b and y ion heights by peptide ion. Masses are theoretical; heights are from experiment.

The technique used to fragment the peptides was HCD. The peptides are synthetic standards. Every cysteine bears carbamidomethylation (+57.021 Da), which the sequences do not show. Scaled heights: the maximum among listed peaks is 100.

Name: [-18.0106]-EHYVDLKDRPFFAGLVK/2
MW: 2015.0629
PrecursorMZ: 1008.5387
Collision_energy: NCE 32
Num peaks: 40
147.113 21 y1
246.181 25 y2
249.098 100 b2
359.265 5 y3
412.162 97 b3
416.287 15 y4
487.324 10 y5
511.230 26 b4
569.786 2 b9^2
618.312 2 b10^2
626.257 81 b5
634.392 5 y6
691.846 3 b11^2
695.914 8 y12^2
739.341 13 b6
753.427 2 y13^2
765.380 5 b12^2
800.899 8 b13^2
802.962 4 y14^2
829.410 29 b14^2
867.436 4 b7
878.513 7 y8
884.493 9 y15^2
885.952 33 b15^2
935.486 21 b16^2
982.463 10 b8
1034.615 19 y9
1138.564 6 b9
1149.641 13 y10
1277.736 13 y11
1382.685 2 b11
1390.821 17 y12
1505.848 17 y13
1529.754 3 b12
1600.791 4 b13
1604.916 7 y14
1657.812 4 b14
1767.979 2 y15
1770.896 4 b15
1869.965 1 b16

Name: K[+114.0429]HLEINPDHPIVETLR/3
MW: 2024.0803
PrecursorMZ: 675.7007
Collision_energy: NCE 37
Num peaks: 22
175.119 21 y1
380.204 26 b2
389.251 11 y3
414.253 7 y7^2
482.782 4 y8^2
493.288 9 b3
518.293 6 y4
540.296 4 y9^2
588.822 6 y10^2
599.802 3 b9^2
617.362 27 y5
622.331 10 b4
648.328 8 b10^2
730.446 16 y6
735.415 9 b5
823.449 5 y14^2
827.499 100 y7
849.458 16 b6
964.557 17 y8
1061.537 16 b8
1176.637 10 y10
1290.680 3 y11

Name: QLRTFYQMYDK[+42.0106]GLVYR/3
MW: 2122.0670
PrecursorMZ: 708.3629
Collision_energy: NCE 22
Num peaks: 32
175.119 16 y1
338.182 51 y2
389.235 14 y6^2
405.219 12 b6^2
437.251 49 y3
446.748 21 y7^2
469.248 95 b7^2
528.280 57 y8^2
534.768 54 b8^2
550.335 17 y4
593.800 26 y9^2
607.356 88 y5
616.300 18 b9^2
646.367 11 b5
657.829 12 y10^2
673.814 18 b10^2
739.361 2 y11^2
758.866 37 b11^2
777.462 39 y6
787.377 35 b12^2
809.430 31 b6
843.919 28 b13^2
892.489 100 y7
893.453 35 b14^2
937.489 61 b7
941.469 13 y14^2
974.985 3 b15^2
1055.552 94 y8
1068.530 52 b8
1186.593 44 y9
1231.593 12 b9
1346.620 15 b10

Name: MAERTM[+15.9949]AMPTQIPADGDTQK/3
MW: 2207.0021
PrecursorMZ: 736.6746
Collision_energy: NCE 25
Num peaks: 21
376.219 2 y3
416.196 33 y8^2
469.698 9 b8^2
472.738 3 y9^2
548.267 4 y5
568.748 11 b10^2
632.778 17 b11^2
635.817 10 y12^2
663.294 4 y6
689.320 22 b12^2
734.332 3 y7
736.856 11 y14^2
807.349 2 b7
831.384 100 y8
938.389 36 b8
944.468 11 y9
1072.527 6 y10
1136.490 3 b10
1264.548 8 b11
1270.627 5 y12
1377.632 8 b12

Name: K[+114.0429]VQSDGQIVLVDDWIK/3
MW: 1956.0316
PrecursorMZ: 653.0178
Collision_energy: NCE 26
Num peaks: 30
147.113 6 y1
260.197 3 y2
342.214 6 b2
365.180 2 b6^2
388.203 2 y6^2
429.209 20 b7^2
444.745 7 y7^2
446.276 3 y3
470.272 7 b3
485.751 33 b8^2
494.279 7 y8^2
535.285 22 b9^2
550.821 1 y9^2
557.304 1 b4
561.303 7 y4
591.828 7 b10^2
641.362 2 b11^2
672.331 7 b5
676.330 38 y5
729.353 5 b6
775.398 74 y6
808.420 2 y14^2
849.428 1 b14^2
857.411 78 b7
888.483 100 y7
970.495 46 b8
987.551 58 y8
1069.564 15 b9
1100.635 8 y9
1182.648 2 b10

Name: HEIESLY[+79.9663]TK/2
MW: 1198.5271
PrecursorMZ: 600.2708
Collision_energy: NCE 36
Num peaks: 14
147.113 29 y1
248.160 29 y2
267.109 100 b2
380.193 18 b3
491.190 60 y3
509.235 12 b4
596.267 16 b5
604.274 18 y4
691.306 47 y5
709.352 15 b6
820.349 14 y6
933.433 39 y7
952.381 8 b7
1062.475 16 y8

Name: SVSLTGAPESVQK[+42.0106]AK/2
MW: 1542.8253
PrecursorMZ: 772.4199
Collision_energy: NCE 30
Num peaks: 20
147.113 2 y1
187.108 12 b2
218.150 3 y2
274.140 12 b3
388.255 7 y3
464.759 14 y8^2
488.271 3 b5
500.277 2 y9^2
516.314 8 y4
579.312 1 y11^2
615.382 3 y5
616.330 2 b7
702.414 8 y6
831.457 3 y7
928.510 100 y8
999.547 13 y9
1056.568 41 y10
1157.616 30 y11
1270.700 3 y12
1357.732 5 y13

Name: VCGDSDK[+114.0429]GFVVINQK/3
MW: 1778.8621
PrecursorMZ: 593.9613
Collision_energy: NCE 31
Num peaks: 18
147.113 30 y1
260.106 51 b2
275.171 23 y2
317.128 3 b3
389.214 75 y3
432.155 10 b4
502.298 75 y4
540.724 3 b9^2
573.835 6 y9^2
601.367 100 y5
634.214 8 b6
700.435 52 y6
760.889 6 y13^2
847.504 15 y7
904.525 36 y8
933.373 4 b8
1080.442 8 b9
1179.510 3 b10

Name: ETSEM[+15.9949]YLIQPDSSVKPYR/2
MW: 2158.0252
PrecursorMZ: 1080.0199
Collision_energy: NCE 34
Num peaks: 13
175.119 19 y1
435.235 36 y3
447.172 5 b4
563.330 10 y4
594.208 4 b5
757.271 5 b6
836.462 28 y7
951.489 4 y8
1048.542 100 y9
1176.601 29 y10
1289.685 23 y11
1402.769 10 y12
1565.832 4 y13

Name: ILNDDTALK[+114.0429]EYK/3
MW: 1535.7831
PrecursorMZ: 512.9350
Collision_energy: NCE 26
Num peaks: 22
147.113 13 y1
227.175 38 b2
310.176 29 y2
341.182 4 y4^2
397.724 16 y5^2
433.243 7 y6^2
439.219 23 y3
456.245 5 b4
483.766 6 y7^2
541.280 4 y8^2
571.272 9 b5
598.793 26 y9^2
655.815 100 y10^2
672.320 10 b6
681.357 65 y4
712.357 89 y11^2
743.357 14 b7
794.441 58 y5
865.478 33 y6
966.525 16 y7
1081.552 21 y8
1196.579 10 y9

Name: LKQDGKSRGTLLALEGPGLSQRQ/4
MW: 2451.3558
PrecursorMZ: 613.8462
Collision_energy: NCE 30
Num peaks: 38
147.076 40 y1
242.186 10 b2
259.638 2 y4^2
303.178 7 y2
316.180 3 y5^2
370.245 6 b3
393.217 92 y7^2
421.728 37 y8^2
431.236 18 y3
456.937 7 b13^3
457.264 7 b8^2
485.272 7 b4
486.249 2 y9^2
494.631 2 b14^3
518.268 90 y4
536.299 1 b10^2
537.646 4 b15^3
542.293 1 b5
542.791 3 y10^2
556.653 5 b16^3
578.309 2 y11^2
592.841 8 b11^2
594.999 3 y17^3
631.352 24 y5
649.383 22 b12^2
684.902 100 b13^2
688.374 48 y6
691.394 4 y13^2
741.444 54 b14^2
770.428 5 y15^2
785.426 41 y7
805.965 37 b15^2
834.476 52 b16^2
842.448 31 y8
848.479 5 y16^2
911.513 25 b18^2
971.490 8 y9
1368.796 2 b13